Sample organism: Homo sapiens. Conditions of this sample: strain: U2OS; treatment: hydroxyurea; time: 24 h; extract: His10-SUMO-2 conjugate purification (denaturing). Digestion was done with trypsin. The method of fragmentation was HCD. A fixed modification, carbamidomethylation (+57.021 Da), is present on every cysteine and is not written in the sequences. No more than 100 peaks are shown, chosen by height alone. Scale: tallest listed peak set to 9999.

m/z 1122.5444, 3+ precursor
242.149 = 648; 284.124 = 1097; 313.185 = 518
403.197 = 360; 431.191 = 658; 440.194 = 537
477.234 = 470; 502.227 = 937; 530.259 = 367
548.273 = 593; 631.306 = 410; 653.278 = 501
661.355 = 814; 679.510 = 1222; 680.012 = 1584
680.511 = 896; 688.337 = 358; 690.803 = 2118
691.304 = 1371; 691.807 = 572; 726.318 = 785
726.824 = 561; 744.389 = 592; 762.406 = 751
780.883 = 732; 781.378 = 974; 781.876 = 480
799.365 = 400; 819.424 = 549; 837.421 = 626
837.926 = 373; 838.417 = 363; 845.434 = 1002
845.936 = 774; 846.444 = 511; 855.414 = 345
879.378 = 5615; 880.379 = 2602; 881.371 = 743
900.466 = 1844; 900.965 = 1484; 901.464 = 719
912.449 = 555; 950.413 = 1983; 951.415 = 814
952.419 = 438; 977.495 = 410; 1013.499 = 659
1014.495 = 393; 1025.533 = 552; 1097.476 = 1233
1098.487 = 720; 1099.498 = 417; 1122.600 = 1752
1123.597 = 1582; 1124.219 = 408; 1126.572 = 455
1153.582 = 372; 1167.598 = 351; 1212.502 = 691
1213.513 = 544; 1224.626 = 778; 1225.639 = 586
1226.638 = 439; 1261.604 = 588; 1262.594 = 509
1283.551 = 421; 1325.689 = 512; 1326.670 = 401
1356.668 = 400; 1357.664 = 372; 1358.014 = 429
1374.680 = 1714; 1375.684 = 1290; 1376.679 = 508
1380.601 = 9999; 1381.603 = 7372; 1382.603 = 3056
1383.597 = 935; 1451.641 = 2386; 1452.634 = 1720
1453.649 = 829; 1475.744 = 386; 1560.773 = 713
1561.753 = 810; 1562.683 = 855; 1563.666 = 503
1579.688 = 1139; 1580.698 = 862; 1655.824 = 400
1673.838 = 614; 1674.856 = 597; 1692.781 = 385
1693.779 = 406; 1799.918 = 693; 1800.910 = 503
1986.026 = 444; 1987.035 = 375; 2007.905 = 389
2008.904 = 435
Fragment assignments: y5 at 653.28, y7 at 879.38, y7(2+) at 440.19, y8 at 950.41, y9 at 1097.48, y10 at 1212.50, y11 at 1283.55, y12 at 1380.60, y12(2+) at 690.80, y13 at 1451.64, y13(2+) at 726.32, y14 at 1579.69, y15 at 1692.78, b4 at 477.23, b5 at 548.27, b6 at 661.36, b7 at 762.41, b8 at 819.42, b12 at 1261.60, b13 at 1374.68, b14 at 1560.77, b15 at 1673.84, b18 at 1986.03, y7-H2O(2+) at 431.19, y14-NH3 at 1562.68, b5-H2O at 530.26, b7-H2O at 744.39, b10-H2O at 1013.50, b13-H2O at 1356.67, b15-H2O at 1655.82, int(IQ) at 242.15, int(PAD) at 284.12, int(IQA) at 313.19, int(PADFA) at 502.23, y12(2+)+i at 691.30, y12(2+)+2i at 691.81, y13(2+)+i at 726.82, y7+i at 880.38, y8+i at 951.42, y8+2i at 952.42, b10-H2O+i at 1014.50, y9+i at 1098.49, y9+2i at 1099.50, y10+i at 1213.51, b13-H2O+i at 1357.66, b13+i at 1375.68, b13+2i at 1376.68, y12+i at 1381.60, y12+2i at 1382.60, y12+3i at 1383.60, y13+i at 1452.63, y13+2i at 1453.65, y14+i at 1580.70, y15+i at 1693.78, b18+i at 1987.04
Match: FSLEALTGPDTELWLIQAPADFAPECFNGR, probability 99%
Modified residues: only the fixed ones; Molecular formula: C153H225N37O47S; Precursor mass error: +1.2 ppm; Backbone bonds with an ion: 18 of 29; Protein match: DNA-directed RNA polymerase I subunit RPA34 (POLR1G, O15446); Precursor neutral mass: 3364.611 Da; Order not fixed by the main ion series: F1-E4, P9-E12, P24-E25, C26-R30